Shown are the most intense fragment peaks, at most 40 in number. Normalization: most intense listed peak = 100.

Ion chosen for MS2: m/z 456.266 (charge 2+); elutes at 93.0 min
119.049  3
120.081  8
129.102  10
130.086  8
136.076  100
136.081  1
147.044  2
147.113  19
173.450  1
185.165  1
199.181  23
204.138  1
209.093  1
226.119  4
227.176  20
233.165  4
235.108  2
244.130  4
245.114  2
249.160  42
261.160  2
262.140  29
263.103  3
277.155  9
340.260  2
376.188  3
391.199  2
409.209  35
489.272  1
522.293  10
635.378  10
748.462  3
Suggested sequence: YLLIFDK 0.99
Chemical formula: C46H70N8O11 | Monoisotopic mass: 910.5164 Da | Share of listed intensity explained: 96% | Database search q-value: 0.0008 | Precursor neutral mass: 910.517 Da | Order taken from the database: none
Peaks accounted for: y1 (147.113), y2 (262.140), y3 (409.209), y4 (522.293), y5 (635.378), y6 (748.462), b2 (277.155), y1-18 (129.102), y1-17 (130.086), y2-18 (244.130), y2-17 (245.114), y3-18 (391.199), a2 (249.160), int. LL-28 (199.181), int. LL (227.176), int. IF-28 (233.165), int. FD-28 (235.108), int. IF (261.160), int. FD (263.103), int. LLI (340.260), int. IFD (376.188), int. LIFD (489.272), imm(F) (120.081), imm(Y) (136.076)

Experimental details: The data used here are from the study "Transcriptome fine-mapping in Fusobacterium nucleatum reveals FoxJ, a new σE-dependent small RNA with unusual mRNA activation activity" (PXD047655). Source organism: Fusobacterium nucleatum subsp. nucleatum ATCC 23726. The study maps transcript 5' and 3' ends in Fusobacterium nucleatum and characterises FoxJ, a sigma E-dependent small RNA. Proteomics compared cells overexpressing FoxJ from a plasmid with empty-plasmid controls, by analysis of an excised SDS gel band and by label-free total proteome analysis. Experimental condition: strain: ATCC 23726; material: cells; genome: NZ_CP028109.1. The digesting enzyme was trypsin. MS2 spectra: HCD, acquired on Orbitrap Fusion.